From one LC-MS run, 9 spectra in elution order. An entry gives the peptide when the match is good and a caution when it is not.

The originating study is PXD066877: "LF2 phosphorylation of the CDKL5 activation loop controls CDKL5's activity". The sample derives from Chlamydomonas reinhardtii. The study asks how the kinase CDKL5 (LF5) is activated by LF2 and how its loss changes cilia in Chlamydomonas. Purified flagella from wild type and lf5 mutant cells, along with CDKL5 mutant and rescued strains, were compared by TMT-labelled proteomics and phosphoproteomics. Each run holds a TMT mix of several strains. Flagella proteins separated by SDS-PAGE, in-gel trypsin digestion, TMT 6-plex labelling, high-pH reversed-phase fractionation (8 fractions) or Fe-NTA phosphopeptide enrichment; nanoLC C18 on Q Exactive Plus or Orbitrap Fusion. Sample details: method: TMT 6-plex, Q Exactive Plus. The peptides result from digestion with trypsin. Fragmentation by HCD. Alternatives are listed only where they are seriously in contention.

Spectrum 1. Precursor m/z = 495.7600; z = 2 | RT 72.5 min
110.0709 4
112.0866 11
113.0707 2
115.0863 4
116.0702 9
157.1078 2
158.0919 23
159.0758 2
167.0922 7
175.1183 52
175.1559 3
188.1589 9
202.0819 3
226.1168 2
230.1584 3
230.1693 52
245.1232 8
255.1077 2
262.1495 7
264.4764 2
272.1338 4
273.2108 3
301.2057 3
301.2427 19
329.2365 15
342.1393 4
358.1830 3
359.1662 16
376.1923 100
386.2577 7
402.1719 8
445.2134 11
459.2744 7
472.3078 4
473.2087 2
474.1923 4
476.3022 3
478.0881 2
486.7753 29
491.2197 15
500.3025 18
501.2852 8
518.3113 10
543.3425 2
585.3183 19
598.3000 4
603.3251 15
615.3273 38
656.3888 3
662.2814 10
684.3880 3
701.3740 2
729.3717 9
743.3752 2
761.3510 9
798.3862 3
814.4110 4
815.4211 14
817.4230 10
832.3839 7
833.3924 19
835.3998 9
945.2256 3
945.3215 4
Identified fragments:
| m/z | ion |
|---|---|
| 112.0866 | immonium R-NH3 |
| 157.1078 | y1-H2O |
| 158.0919 | y1-NH3 |
| 175.1183 | y1 |
| 202.0819 | internal-NS |
| 230.1693 | whole tag |
| 245.1232 | y2-NH3 |
| 262.1495 | y2 |
| 301.2427 | a1 |
| 329.2365 | b1 |
| 358.1830 | y3-H2O |
| 359.1662 | y3-NH3 |
| 376.1923 | y3 |
| 386.2577 | b2 |
| 472.3078 | a3 |
| 473.2087 | y4-H2O |
| 474.1923 | y4-NH3 |
| 491.2197 | y4 |
| 500.3025 | b3 |
| 598.3000 | b4-NH3 |
| 615.3273 | b4 |
| 662.2814 | y6 |
| 701.3740 | a5 |
| 729.3717 | b5 |
| 798.3862 | b6-H2O |
Putative IDs:
#1 [TMT6plex]-VGNN[Deamidated]NSR - 99%
Calculated monoisotopic mass: 989.5093 Da | Protein: TOG domain-containing protein (CHLRE_10g444400v5, A0A2K3DAQ4) | Taxon: Chlamydomonas reinhardtii | Precursor neutral mass: 989.505 Da

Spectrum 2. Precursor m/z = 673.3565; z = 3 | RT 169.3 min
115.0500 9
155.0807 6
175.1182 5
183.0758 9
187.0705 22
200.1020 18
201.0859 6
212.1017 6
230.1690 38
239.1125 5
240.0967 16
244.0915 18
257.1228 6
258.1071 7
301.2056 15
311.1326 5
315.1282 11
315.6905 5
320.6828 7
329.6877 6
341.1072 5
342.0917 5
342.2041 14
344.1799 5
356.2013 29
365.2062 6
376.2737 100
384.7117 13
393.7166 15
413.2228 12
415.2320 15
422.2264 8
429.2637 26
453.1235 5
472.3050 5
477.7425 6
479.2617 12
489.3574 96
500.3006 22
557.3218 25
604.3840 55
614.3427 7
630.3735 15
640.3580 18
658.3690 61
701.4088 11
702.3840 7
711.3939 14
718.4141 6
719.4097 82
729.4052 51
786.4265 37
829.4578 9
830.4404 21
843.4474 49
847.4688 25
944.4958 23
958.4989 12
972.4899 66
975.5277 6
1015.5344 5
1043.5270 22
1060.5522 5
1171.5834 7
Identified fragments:
| m/z | ion |
|---|---|
| 115.0500 | internal-GG |
| 183.0758 | internal-EA-H2O |
| 187.0705 | internal-GE |
| 200.1020 | internal-QA |
| 201.0859 | internal-EA |
| 230.1690 | whole tag |
| 240.0967 | internal-GEA-H2O |
| 244.0915 | internal-QN[Deamidated] |
| 257.1228 | internal-QQ |
| 258.1071 | internal-GEA |
| 301.2056 | b1 |
| 315.1282 | internal-AGGE |
| 376.2737 | y1 |
| 415.2320 | y5-H2O++ |
| 429.2637 | b2 |
| 472.3050 | a3 |
| 479.2617 | y6-H2O++ |
| 489.3574 | y2 |
| 500.3006 | b3 |
| 557.3218 | b4 |
| 604.3840 | y3 |
| 630.3735 | a5 |
| 640.3580 | b5-H2O |
| 658.3690 | b5 |
| 701.4088 | a6 |
| 702.3840 | y4-NH3 |
| 711.3939 | b6-H2O |
| 719.4097 | y4 |
| 729.4052 | b6 |
| 786.4265 | b7 |
| 829.4578 | y5-H2O |
| 830.4404 | y5-NH3 |
| 843.4474 | b8 |
| 847.4688 | y5 |
| 944.4958 | a9 |
| 958.4989 | y6-NH3 |
| 972.4899 | b9 |
| 975.5277 | y6 |
| 1015.5344 | a10 |
| 1043.5270 | b10 |
| 1171.5834 | b11 |
Putative IDs:
#1 [TMT6plex]-AQAGTAGGEAQQN[Deamidated]DIK[TMT6plex] - 99%
Calculated monoisotopic mass: 2017.0482 Da | Precursor neutral mass: 2017.048 Da

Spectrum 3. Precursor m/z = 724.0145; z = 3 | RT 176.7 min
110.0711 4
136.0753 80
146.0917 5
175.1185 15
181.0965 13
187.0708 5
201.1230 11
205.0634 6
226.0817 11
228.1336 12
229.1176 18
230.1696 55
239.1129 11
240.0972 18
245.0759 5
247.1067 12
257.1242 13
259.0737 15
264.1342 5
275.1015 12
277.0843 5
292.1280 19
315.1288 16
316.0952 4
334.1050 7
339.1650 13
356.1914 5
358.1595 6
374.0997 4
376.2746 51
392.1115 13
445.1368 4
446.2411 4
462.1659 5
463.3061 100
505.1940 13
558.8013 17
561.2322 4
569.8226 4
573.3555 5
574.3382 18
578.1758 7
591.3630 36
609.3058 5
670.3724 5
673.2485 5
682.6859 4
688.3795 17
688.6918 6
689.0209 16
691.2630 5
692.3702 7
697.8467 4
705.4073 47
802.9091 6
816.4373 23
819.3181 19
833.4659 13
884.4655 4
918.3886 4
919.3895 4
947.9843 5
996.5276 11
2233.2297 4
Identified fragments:
| m/z | ion |
|---|---|
| 136.0753 | immonium Y |
| 187.0708 | internal-GE |
| 201.1230 | a2 |
| 205.0634 | internal-M[Oxidation]G |
| 228.1336 | internal-QV |
| 229.1176 | b2 |
| 230.1696 | whole tag |
| 245.0759 | internal-DE |
| 257.1242 | internal-QQ |
| 259.0737 | internal-EM[Oxidation]-H2O |
| 264.1342 | internal-QY-CO |
| 277.0843 | internal-EM[Oxidation] |
| 292.1280 | internal-QY |
| 315.1288 | internal-GEQ |
| 316.0952 | internal-EM[Oxidation]G-H2O |
| 334.1050 | internal-EM[Oxidation]G |
| 356.1914 | internal-QVQ |
| 358.1595 | b3 |
| 374.0997 | internal-DEM[Oxidation]-H2O |
| 376.2746 | y1 |
| 392.1115 | internal-DEM[Oxidation] |
| 462.1659 | internal-M[Oxidation]GEQ |
| 463.3061 | y2 |
| 505.1940 | b4 |
| 573.3555 | y3-H2O |
| 574.3382 | y3-NH3 |
| 591.3630 | y3 |
| 673.2485 | b6-H2O |
| 688.3795 | y4-NH3 |
| 691.2630 | b6 |
| 705.4073 | y4 |
| 816.4373 | y5-NH3 |
| 819.3181 | b7 |
| 833.4659 | y5 |
| 918.3886 | b8 |
| 919.3895 | b8 M+1 |
| 996.5276 | y6 |
Putative IDs:
#1 IDEM[Oxidation]GEQVQQYQNQSK[TMT6plex] - 99%
Calculated monoisotopic mass: 2169.0211 Da | Protein: Dynein gamma chain, flagellar outer arm (ODA2, Q39575) | Taxon: Chlamydomonas reinhardtii | Precursor neutral mass: 2169.022 Da

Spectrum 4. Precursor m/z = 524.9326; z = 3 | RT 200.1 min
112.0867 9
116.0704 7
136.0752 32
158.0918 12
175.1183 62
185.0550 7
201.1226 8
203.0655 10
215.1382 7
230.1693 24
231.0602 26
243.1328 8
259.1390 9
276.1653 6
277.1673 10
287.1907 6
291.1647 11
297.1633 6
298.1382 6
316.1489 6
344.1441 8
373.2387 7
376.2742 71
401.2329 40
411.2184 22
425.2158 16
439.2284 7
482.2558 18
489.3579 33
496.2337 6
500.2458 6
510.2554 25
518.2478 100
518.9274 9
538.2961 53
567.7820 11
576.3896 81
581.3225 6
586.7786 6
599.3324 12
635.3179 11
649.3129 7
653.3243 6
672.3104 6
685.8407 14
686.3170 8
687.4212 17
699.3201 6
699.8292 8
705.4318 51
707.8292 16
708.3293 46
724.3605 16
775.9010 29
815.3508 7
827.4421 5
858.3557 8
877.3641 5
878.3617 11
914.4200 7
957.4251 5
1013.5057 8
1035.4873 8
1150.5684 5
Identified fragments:
| m/z | ion |
|---|---|
| 112.0867 | immonium R-NH3 |
| 136.0752 | immonium Y |
| 158.0918 | y1-NH3 |
| 175.1183 | y1 |
| 230.1693 | whole tag |
| 259.1390 | y2-NH3 |
| 276.1653 | y2 |
| 287.1907 | b1 |
| 373.2387 | a2 |
| 401.2329 | b2 |
| 439.2284 | y3 |
| 518.9274 | precursor-H2O+++ |
| 538.2961 | y4 |
| 581.3225 | b4-H2O |
| 586.7786 | y10++ |
| 599.3324 | b4 |
| 635.3179 | y5-H2O |
| 653.3243 | y5 |
| 724.3605 | y6 |
| 858.3557 | y7-NH3 |
| 957.4251 | y8-NH3 |
| 1035.4873 | b8 |
Putative IDs:
#1 [TMT6plex]-GNPTVEADVYTR + a sodium ion in place of a proton (+21.982 Da) (site open) - 90%
Protein: phosphopyruvate hydratase (CHLRE_12g513200v5, A8JH98) | Taxon: Chlamydomonas reinhardtii | Precursor neutral mass: 1571.776 Da

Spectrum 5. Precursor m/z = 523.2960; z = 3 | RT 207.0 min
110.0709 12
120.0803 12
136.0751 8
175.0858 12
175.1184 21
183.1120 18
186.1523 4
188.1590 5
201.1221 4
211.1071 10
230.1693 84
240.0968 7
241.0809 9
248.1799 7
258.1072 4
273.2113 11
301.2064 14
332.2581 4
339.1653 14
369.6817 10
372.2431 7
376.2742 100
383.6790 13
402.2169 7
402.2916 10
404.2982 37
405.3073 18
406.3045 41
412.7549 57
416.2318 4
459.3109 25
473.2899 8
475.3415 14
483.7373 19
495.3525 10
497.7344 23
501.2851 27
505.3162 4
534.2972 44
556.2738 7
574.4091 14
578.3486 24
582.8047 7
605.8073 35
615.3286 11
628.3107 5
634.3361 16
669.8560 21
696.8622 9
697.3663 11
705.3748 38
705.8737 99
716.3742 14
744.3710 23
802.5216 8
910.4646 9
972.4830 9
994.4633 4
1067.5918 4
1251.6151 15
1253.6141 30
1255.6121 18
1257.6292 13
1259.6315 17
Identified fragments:
| m/z | ion |
|---|---|
| 230.1693 | whole tag |
| 240.0968 | internal-AEG-H2O |
| 258.1072 | internal-AEG |
| 273.2113 | a1 |
| 301.2064 | b1 |
| 372.2431 | b2 |
| 376.2742 | y1 |
| 412.7549 | y5++ |
| 473.2899 | a3 |
| 475.3415 | y2 |
| 501.2851 | b3 |
| 534.2972 | y8++ |
| 574.4091 | y3 |
| 615.3286 | b5 |
| 634.3361 | y10++ |
| 716.3742 | a6 |
| 744.3710 | b6 |
| 994.4633 | b8 |
| 1067.5918 | y8 |
Putative IDs:
#1 [TMT6plex]-AAEGGEVEVVK[TMT6plex] with a sodium ion in place of a proton (+21.982 Da); the site is not settled - 90%
Precursor neutral mass: 1566.866 Da

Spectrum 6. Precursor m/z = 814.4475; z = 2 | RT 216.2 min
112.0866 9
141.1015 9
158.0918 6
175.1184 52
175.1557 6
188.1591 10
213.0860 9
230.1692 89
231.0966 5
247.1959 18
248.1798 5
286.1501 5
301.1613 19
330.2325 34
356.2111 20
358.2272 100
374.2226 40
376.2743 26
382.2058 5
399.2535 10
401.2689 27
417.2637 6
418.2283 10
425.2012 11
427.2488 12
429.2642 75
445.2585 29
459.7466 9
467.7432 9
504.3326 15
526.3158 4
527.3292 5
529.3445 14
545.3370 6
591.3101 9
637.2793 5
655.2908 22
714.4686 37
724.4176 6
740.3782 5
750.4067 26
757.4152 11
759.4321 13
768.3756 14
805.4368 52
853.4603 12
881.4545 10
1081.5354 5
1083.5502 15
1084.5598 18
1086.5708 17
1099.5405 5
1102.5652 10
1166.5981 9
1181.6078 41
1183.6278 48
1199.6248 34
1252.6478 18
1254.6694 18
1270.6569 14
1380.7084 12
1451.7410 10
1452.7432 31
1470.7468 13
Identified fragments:
| m/z | ion |
|---|---|
| 112.0866 | immonium R-NH3 |
| 158.0918 | y1-NH3 |
| 175.1184 | y1 |
| 213.0860 | internal-TE-H2O |
| 230.1692 | whole tag |
| 231.0966 | internal-TE |
| 286.1501 | y2-NH3 |
| 330.2325 | a1 |
| 358.2272 | b1 |
| 401.2689 | a2 |
| 429.2642 | b2 |
| 526.3158 | b3 |
| 529.3445 | y4 |
| 591.3101 | y10-H2O++ |
| 759.4321 | y6 |
| 805.4368 | precursor-H2O++ |
| 1081.5354 | b8-H2O |
| 1084.5598 | y9-H2O |
| 1099.5405 | b8 |
| 1102.5652 | y9 |
| 1181.6078 | y10-H2O |
| 1199.6248 | y10 |
| 1252.6478 | y11-H2O |
| 1270.6569 | y11 |
Putative IDs:
#1 [TMT6plex]-QAPP[Oxidation]TETEILQR - 45%
#2 something unlisted - 55%
Precursor neutral mass: 1626.880 Da

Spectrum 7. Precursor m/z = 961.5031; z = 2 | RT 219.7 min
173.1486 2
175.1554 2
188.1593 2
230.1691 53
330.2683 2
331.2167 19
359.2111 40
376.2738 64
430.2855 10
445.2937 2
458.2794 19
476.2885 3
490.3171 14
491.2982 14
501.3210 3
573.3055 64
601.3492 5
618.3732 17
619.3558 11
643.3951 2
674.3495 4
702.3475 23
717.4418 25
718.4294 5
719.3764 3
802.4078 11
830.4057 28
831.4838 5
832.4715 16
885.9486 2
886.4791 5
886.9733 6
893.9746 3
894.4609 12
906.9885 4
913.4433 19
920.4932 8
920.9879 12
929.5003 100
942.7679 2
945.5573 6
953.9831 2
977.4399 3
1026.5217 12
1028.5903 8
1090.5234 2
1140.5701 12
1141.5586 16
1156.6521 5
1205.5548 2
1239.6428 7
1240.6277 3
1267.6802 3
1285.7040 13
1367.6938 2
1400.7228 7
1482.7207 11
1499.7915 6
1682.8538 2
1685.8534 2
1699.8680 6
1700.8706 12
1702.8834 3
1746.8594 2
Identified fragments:
| m/z | ion |
|---|---|
| 230.1691 | whole tag |
| 331.2167 | a1 |
| 359.2111 | b1 |
| 376.2738 | y1 |
| 430.2855 | a2 |
| 458.2794 | b2 |
| 490.3171 | y2 |
| 573.3055 | b3 |
| 601.3492 | y3-NH3 |
| 618.3732 | y3 |
| 674.3495 | a4 |
| 702.3475 | b4 |
| 717.4418 | y4 |
| 802.4078 | a5 |
| 830.4057 | b5 |
| 832.4715 | y5 |
| 913.4433 | b6-CH4SO |
| 929.5003 | precursor-CH4SO++ |
| 945.5573 | y6 |
| 977.4399 | b6 |
| 1026.5217 | b7-CH4SO |
| 1028.5903 | y7-CH4SO |
| 1090.5234 | b7 |
| 1141.5586 | b8-CH4SO |
| 1156.6521 | y8-CH4SO |
| 1205.5548 | b8 |
| 1240.6277 | b9-CH4SO |
| 1400.7228 | y10-CH4SO |
| 1482.7207 | b11-CH4SO |
| 1499.7915 | y11-CH4SO |
Putative IDs:
#1 [TMT6plex]-EVDEQM[Oxidation]LN[Deamidated]VQNK[TMT6plex] - 95%
Calculated monoisotopic mass: 1920.9868 Da | Protein: Tubulin beta-1/beta-2 chain (TUBB1, P04690) | Taxon: Chlamydomonas reinhardtii | Precursor neutral mass: 1920.992 Da

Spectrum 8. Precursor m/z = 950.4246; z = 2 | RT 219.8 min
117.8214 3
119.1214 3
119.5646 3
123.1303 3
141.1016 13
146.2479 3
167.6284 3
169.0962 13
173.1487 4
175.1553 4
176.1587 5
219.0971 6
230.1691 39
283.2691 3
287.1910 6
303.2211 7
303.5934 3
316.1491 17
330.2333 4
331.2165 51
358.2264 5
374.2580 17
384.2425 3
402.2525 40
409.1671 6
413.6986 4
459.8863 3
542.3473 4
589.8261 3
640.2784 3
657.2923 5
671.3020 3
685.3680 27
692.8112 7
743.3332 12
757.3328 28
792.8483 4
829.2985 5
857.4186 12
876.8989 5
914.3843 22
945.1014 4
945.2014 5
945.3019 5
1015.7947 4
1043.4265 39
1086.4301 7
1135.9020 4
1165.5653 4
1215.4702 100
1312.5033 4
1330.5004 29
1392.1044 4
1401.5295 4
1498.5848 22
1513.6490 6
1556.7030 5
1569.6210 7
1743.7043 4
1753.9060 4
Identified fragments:
| m/z | ion |
|---|---|
| 141.1016 | internal-AP-CO |
| 169.0962 | internal-AP |
| 219.0971 | y2 |
| 230.1691 | whole tag |
| 303.2211 | a1 |
| 316.1491 | y3 |
| 331.2165 | b1 |
| 374.2580 | a2 |
| 384.2425 | b2-H2O |
| 402.2525 | b2 |
| 685.3680 | b5 |
| 857.4186 | b7 |
| 914.3843 | y9 |
| 1043.4265 | y10 |
| 1215.4702 | y12 |
| 1330.5004 | y13 |
| 1401.5295 | y14 |
| 1498.5848 | y15 |
| 1513.6490 | b13 |
| 1569.6210 | y16 |
Putative IDs:
#1 [TMT6plex]-TAPADGDEYAAAEAPAE with a sodium ion in place of a proton (+21.982 Da) (unlocalised) - 90%
Precursor neutral mass: 1898.835 Da

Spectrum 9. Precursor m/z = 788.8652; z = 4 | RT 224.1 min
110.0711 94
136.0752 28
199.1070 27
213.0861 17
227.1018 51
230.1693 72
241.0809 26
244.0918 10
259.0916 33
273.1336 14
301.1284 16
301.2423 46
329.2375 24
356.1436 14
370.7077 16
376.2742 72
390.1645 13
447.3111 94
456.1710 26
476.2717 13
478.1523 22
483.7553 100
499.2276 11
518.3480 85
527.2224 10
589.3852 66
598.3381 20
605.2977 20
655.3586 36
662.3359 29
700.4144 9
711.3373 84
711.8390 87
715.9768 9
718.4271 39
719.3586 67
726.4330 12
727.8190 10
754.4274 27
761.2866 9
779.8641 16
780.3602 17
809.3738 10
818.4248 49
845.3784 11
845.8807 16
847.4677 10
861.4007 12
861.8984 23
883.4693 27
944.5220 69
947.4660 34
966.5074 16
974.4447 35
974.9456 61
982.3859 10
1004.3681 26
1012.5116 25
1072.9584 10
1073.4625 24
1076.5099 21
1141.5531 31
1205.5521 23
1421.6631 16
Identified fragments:
| m/z | ion |
|---|---|
| 110.0711 | immonium H |
| 136.0752 | immonium Y |
| 199.1070 | internal-EP-CO |
| 213.0861 | internal-PD |
| 227.1018 | internal-EP |
| 230.1693 | whole tag |
| 241.0809 | internal-EE-H2O |
| 244.0918 | internal-DQ |
| 259.0916 | internal-EE |
| 273.1336 | internal-YH-CO |
| 301.1284 | internal-YH |
| 301.2423 | a1 |
| 329.2375 | b1 |
| 356.1436 | internal-EEP |
| 376.2742 | y1 |
| 390.1645 | internal-PEY |
| 447.3111 | y2 |
| 476.2717 | b2 |
| 478.1523 | internal-PDQD[Cation:Na] |
| 518.3480 | y3 |
| 527.2224 | internal-PEYH |
| 589.3852 | y4 |
| 598.3381 | b4-CH4SO |
| 605.2977 | y9++ |
| 655.3586 | b5-CH4SO |
| 662.3359 | b4 |
| 700.4144 | y5-H2O |
| 711.3373 | y11++ |
| 711.8390 | y11++ M+1 |
| 718.4271 | y5 |
| 719.3586 | b5 |
| 754.4274 | b6-CH4SO |
| 779.8641 | y12++ |
| 780.3602 | y12++ M+1 |
| 818.4248 | b6 |
| 847.4677 | y6 |
| 861.4007 | y13++ |
| 861.8984 | y13++ M+1 |
| 883.4693 | b7-CH4SO |
| 944.5220 | y7 |
| 947.4660 | b7 |
| 974.4447 | y15++ |
| 974.9456 | y15++ M+1 |
| 1012.5116 | b8-CH4SO |
| 1076.5099 | b8 |
| 1141.5531 | b9-CH4SO |
| 1205.5521 | b9 |
| 1421.6631 | y11 |
Putative IDs:
#1 [TMT6plex]-VM[Oxidation]GEGVEEEPEYHPDQDPEEAAAK[TMT6plex] and a sodium ion in place of a proton (+21.982 Da), position not fixed by the fragments - 90%
Precursor neutral mass: 3151.432 Da